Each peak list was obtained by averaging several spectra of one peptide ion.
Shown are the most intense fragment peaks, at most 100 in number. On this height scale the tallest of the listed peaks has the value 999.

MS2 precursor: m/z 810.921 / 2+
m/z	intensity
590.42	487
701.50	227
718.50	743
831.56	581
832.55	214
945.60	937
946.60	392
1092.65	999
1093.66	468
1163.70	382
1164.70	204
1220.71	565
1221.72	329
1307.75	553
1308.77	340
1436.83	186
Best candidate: LAESGAFNLQNTISR
Confidence: confident, 99%
Modified residues: none
Elemental formula: C69H113N21O24
Matched intensity: 100%
Residues whose order the peaks leave open: L1-A2, N11-R15
Peak assignments: 590.42 y_5, 718.50 y_6, 831.56 y_7, 945.60 y_8, 1092.65 y_9, 1163.70 y_10, 1220.71 y_11, 1307.75 y_12, 1436.83 y_13, 701.50 y_6-NH3, 832.55 y_7 isotope, 946.60 y_8 isotope, 1093.66 y_9 isotope, 1164.70 y_10 isotope, 1221.72 y_11 isotope, 1308.77 y_12 isotope

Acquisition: Origin (species): Zea mays. How were the ions fragmented? By HCD. Fragment masses are of low resolution, good to about 0.5 m/z.